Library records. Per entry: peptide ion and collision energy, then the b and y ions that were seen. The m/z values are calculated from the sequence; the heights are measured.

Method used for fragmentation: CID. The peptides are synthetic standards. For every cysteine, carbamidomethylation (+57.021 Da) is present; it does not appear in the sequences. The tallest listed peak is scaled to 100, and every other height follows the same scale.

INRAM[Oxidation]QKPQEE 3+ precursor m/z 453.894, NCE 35
148.0604,10% <y1+>
228.1343,3% <b2+>
277.1030,4% <y2+>
301.6576,4% <b5++>
365.6869,2% <b6++>
379.6876,2% <y6++>
384.2354,9% <b3+>
405.1616,30% <y3+>
429.7343,8% <b7++>
488.7238,6% <y8++>
502.2144,12% <y4+>
542.2900,29% <b9++>
566.7744,40% <y9++>
602.3079,3% <b5+>
606.8113,100% <b10++>
623.7959,50% <y10++>
630.3093,9% <y5+>
730.3665,5% <b6+>
758.3679,3% <y6+>

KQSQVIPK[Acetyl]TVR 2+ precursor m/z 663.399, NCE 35
257.1608,5% <b2+>
274.1874,2% <y2+>
321.7003,1% <y5++>
344.1928,3% <b3+>
375.2350,3% <y3+>
427.7766,2% <y7++>
472.2514,1% <b4+>
545.3406,2% <y4+>
571.3198,8% <b5+>
599.3511,9% <y10++>
642.3933,100% <y5+>
684.4039,23% <b6+>
755.4774,43% <y6+>
854.5458,23% <y7+>
951.5622,2% <b8+>
982.6044,16% <y8+>
1052.6099,3% <b9+>
1069.6365,60% <y9+>
1151.6783,3% <b10+>
1197.6949,17% <y10+>

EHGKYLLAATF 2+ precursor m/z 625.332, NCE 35
267.1088,60% <b2+>
324.1302,3% <b3+>
338.1711,15% <y3+>
409.2082,10% <y4+>
421.2320,3% <b7++>
452.2252,3% <b4+>
456.7505,8% <b8++>
463.7709,6% <y8++>
492.2691,31% <b9++>
522.2922,21% <y5+>
542.7929,100% <b10++>
560.8111,11% <y10++>
635.3763,3% <y6+>
728.3726,11% <b6+>
798.4396,5% <y7+>
841.4567,19% <b7+>
912.4938,18% <b8+>
926.5346,3% <y8+>
983.5309,81% <b9+>
1084.5786,2% <b10+>

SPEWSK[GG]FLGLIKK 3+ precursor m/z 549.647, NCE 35
185.0921,8% <b2+>
275.2078,3% <y2+>
279.7023,1% <y5++>
314.1347,10% <b3+>
336.2444,4% <y6++>
388.2918,6% <y3+>
409.7786,4% <y7++>
488.7298,4% <b7++>
500.2140,11% <b4+>
501.3759,11% <y4+>
530.8475,24% <y8++>
558.3973,39% <y5+>
573.7825,1% <b9++>
574.3635,23% <y9++>
587.2460,6% <b5+>
630.3246,3% <b10++>
667.4032,59% <y10++>
671.4814,18% <y6+>
686.8666,1% <b11++>
731.9244,100% <y11++>
750.9141,4% <b12++>
780.4509,10% <y12++>
818.5499,7% <y7+>
829.3839,3% <b6+>
976.4523,3% <b7+>
1372.7260,1% <b11+>

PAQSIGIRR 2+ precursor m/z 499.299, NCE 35
169.0972,22% <b2+>
175.1190,95% <y1+>
251.1664,3% <y4++>
297.1557,62% <b3+>
307.7085,8% <y5++>
331.2201,11% <y2+>
351.2245,24% <y6++>
384.1878,35% <b4+>
412.2429,11% <b8++>
415.2538,54% <y7++>
444.3041,14% <y3+>
450.7723,70% <y8++>
554.2933,16% <b6+>
614.4097,22% <y5+>
667.3774,11% <b7+>
701.4417,30% <y6+>
823.4785,100% <b8+>
829.5002,8% <y7+>
900.5374,5% <y8+>

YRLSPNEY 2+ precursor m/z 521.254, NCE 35
182.0812,28% <y1+>
260.6476,1% <b4++>
311.1237,4% <y2+>
320.1717,13% <b2+>
366.1954,3% <b6++>
425.1667,3% <y3+>
430.7167,100% <b7++>
433.2558,10% <b3+>
439.7220,93% <y7++>
609.2515,7% <y5+>
722.3356,9% <y6+>
731.3835,21% <b6+>
860.4261,77% <b7+>

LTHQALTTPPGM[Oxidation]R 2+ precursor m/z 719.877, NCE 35
352.1979,4% <b3+>
476.2286,5% <y4+>
480.2565,11% <b4+>
551.2936,14% <b5+>
573.2814,100% <y5+>
612.8113,35% <y11++>
663.3351,5% <y12++>
664.3777,26% <b6+>
674.3290,24% <y6+>
765.4254,17% <b7+>
775.3767,31% <y7+>
866.4730,51% <b8+>
888.4608,21% <y8+>
959.4979,23% <y9+>
963.5258,2% <b9+>
1087.5564,10% <y10+>
1264.6354,1% <b12+>

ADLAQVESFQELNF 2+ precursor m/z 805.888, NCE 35
280.1292,13% <y2+>
300.1554,9% <b3+>
371.1925,15% <b4+>
393.2133,7% <y3+>
499.2511,40% <b5+>
522.2559,10% <y4+>
598.3195,69% <b6+>
650.3144,34% <y5+>
727.3621,100% <b7+>
797.3828,19% <y6+>
814.3941,6% <b8+>
884.4149,84% <y7+>
961.4625,31% <b9+>
1013.4575,84% <y8+>
1089.5211,26% <b10+>
1112.5259,69% <y9+>
1218.5637,24% <b11+>
1240.5845,12% <y10+>
1311.6216,7% <y11+>
1331.6478,46% <b12+>
1445.6907,3% <b13+>